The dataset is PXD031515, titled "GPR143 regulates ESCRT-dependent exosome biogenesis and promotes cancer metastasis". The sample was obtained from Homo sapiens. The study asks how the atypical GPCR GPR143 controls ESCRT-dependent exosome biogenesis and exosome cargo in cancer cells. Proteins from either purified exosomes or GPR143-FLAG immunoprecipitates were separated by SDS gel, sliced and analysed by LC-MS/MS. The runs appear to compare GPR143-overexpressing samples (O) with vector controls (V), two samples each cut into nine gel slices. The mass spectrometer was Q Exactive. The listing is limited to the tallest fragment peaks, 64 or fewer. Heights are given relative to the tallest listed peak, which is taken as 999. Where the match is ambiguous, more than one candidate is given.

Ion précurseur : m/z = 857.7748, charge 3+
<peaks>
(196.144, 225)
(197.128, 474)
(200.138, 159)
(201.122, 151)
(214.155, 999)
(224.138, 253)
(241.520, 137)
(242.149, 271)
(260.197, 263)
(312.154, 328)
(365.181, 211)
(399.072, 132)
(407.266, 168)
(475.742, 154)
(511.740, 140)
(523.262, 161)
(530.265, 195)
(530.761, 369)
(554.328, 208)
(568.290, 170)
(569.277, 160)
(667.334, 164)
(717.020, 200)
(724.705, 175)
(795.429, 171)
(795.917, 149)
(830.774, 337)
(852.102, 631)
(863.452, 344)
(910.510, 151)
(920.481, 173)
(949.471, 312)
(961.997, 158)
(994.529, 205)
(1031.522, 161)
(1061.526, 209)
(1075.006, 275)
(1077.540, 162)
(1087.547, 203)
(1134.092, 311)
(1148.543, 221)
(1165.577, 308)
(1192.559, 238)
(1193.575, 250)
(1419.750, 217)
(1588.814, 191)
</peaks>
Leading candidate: unknown
Neutral mass: 2570.303 Da